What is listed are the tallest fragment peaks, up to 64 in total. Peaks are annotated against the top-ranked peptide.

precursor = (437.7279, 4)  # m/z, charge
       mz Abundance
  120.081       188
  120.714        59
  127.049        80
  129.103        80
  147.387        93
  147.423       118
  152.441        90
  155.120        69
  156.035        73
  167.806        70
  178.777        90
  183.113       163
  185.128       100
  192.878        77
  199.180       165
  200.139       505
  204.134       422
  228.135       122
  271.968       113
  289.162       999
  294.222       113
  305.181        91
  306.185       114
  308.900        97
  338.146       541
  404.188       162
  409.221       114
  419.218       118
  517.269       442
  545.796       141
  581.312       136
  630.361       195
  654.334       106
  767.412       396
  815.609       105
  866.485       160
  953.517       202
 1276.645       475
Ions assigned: 289.162 y2 +NR; 404.188 y3 +D; 517.269 y4 +L; 630.361 y5 +I; 767.412 y6 +H; 866.485 y7 +V; 953.517 y8 +S; 545.796 y9++ +H; 581.312 y10++ +A; 1276.645 y11 +D; 228.135 b2 +LN; 200.139 a2
Suggested sequence: LNMIDAHSVHILDNR
Confidence: 0.98
Modifications: none; Formula: C74H122N24O23S; Monoisotopic mass: 1746.8835 Da; Residues whose order the peaks leave open: L1-N2, M3-I4, N14-R15

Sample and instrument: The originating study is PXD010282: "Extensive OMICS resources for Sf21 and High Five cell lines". The study covers Spodoptera frugiperda and Trichoplusia ni. Recorded for this sample: strain: High Five; material: cells; extract: tryptic peptides, high pH reversed-phase prefractionated; method: MaxQuant Andromeda peak list, HCD FTMS. Proteolytic enzyme: trypsin. These are deconvoluted peaks, so an ion of higher charge, the precursor included, can appear at its 1+ m/z.